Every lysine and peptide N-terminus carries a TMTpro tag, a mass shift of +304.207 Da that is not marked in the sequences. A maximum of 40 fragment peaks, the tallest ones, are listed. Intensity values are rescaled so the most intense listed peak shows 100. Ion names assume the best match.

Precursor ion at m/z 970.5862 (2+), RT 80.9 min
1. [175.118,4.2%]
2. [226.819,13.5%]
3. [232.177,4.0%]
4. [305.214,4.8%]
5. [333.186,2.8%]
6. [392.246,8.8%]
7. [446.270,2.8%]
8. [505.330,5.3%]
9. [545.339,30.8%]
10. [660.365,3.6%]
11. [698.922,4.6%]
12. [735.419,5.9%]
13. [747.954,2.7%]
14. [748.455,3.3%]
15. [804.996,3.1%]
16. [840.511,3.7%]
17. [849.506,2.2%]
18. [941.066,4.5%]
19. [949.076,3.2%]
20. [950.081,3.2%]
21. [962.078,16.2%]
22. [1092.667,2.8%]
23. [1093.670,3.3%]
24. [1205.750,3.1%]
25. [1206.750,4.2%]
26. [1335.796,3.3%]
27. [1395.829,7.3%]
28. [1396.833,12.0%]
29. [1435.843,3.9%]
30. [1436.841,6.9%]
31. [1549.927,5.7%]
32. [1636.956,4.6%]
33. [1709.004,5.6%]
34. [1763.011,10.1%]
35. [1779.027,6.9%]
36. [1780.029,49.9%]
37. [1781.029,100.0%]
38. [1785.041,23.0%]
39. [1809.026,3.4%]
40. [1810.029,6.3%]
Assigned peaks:
y1	175.118
tag ion	305.214
y3	333.186
b1	392.246
y4	446.270
b2	505.330
y5	545.339
y6	660.365
b4	735.419
b8^2+	747.954
b8^2+ iso1	748.455
precursor-17^2+	962.078
y7	1092.667
y7 iso1	1093.670
y8	1205.750
y8 iso1	1206.750
b7	1395.829
b7 iso1	1396.833
y10	1435.843
What it could be:
- SLTEIKDVLASR: 0.99
Precursor error: -1.1 ppm; Matched intensity: 32%; Bonds covered: 9 of 11; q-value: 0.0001; Precursor neutral mass: 1939.158 Da; Order not shown by the fragments: T3-E4, A10-S11

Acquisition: Digested with trypsin. The instrument used was Orbitrap Fusion Lumos.